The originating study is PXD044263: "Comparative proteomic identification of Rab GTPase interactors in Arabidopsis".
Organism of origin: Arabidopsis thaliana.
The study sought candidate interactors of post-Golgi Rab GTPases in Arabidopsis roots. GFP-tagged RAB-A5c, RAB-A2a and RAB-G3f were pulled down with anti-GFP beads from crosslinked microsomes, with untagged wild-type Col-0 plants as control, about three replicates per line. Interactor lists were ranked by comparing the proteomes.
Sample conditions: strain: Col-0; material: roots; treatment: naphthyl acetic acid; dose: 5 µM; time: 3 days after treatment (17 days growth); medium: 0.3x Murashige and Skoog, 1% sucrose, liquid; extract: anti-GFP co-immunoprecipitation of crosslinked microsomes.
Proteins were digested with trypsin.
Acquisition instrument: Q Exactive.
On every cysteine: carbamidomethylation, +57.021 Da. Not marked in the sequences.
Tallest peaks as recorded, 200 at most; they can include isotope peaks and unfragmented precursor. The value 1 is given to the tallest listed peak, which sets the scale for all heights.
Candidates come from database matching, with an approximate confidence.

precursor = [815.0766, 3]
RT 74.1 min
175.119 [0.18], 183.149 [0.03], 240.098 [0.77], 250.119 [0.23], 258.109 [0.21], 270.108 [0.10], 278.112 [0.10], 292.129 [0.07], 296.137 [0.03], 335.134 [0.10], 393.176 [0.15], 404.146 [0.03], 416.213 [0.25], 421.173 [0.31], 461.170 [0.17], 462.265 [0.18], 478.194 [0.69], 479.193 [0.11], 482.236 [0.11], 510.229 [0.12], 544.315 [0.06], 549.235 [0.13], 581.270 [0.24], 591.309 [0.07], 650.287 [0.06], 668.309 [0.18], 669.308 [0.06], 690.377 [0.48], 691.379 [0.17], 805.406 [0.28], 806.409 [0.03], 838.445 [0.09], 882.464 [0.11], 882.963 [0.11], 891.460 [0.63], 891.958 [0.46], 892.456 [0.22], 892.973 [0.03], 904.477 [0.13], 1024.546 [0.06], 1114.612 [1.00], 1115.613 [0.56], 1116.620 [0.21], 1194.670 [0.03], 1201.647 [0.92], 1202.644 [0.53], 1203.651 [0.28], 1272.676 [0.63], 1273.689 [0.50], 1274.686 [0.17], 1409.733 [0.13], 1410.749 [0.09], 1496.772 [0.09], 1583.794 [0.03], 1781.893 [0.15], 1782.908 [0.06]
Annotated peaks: 175.119 y1 +R, 462.265 y4 +SLS, 591.309 y5 +E, 690.377 y6 +V, 805.406 y7 +D, 904.477 y8 +V, 1114.612 y10 +PL, 1201.647 y11 +S, 1272.676 y12 +A, 1409.733 y13 +H, 1496.772 y14 +S, 1583.794 y15 +S, 1781.893 y17 +PT, 891.460 y17++, 258.109 b2 +(+42.01)-TN, 421.173 b3 +Y, 478.194 b4 +G, 549.235 b5 +A, 882.464 y17-H2O++, 240.098 b2-H2O, 404.146 b3-NH3, 461.170 b4-NH3, 393.176 a3, 250.119 NY-CO internal, 278.112 NY internal, 292.129 YGA internal, 296.137 SHA internal, 335.134 NYG internal, 510.229 PTSSH internal, 581.270 PTSSHA internal, 479.193 b4 M+1, 691.379 y6 M+1, 806.409 y7 M+1, 882.963 y17-H2O++ M+1, 891.958 y17++ M+1, 892.456 y17++ M+2, 1115.613 y10 M+1, 1116.620 y10 M+2, 1202.644 y11 M+1, 1203.651 y11 M+2, 1273.689 y12 M+1, 1274.686 y12 M+2, 1782.908 y17 M+1
Assignment: (+42.01)-TNYGAIPTSSHASPLVDVESLSR
Estimated probability: 99%
Alternative assignments: none in contention
Monoisotopic mass: 2442.2027 Da; Bonds covered: 17 of 22; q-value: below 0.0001